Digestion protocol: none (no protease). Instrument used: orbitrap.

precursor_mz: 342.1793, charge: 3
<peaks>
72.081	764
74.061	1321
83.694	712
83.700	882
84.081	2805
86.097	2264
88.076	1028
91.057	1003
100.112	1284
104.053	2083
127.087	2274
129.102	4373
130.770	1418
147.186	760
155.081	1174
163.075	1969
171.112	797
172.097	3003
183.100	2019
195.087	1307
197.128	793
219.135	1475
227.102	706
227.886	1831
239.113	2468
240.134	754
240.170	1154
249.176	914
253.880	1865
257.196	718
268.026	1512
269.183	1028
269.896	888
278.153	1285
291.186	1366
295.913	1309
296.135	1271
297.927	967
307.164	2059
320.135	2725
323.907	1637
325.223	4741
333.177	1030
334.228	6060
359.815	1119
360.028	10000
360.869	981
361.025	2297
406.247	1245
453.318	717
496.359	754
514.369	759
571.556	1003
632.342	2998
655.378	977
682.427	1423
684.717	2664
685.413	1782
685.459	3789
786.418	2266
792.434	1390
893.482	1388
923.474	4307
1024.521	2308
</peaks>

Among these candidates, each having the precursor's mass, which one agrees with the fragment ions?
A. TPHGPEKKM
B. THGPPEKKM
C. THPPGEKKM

B; THGPPEKKM. b and y ions matched to peaks: 4 for A, 7 for B and 5 for C.

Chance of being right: 0.99
Assigned peaks:
278.153	y2
406.247	y3
632.342	y5
786.418	y7
923.474	y8
239.113	b2
296.135	b3
74.061	a1
1024.521	p
84.081	Imm-K-NH3
104.053	Imm-M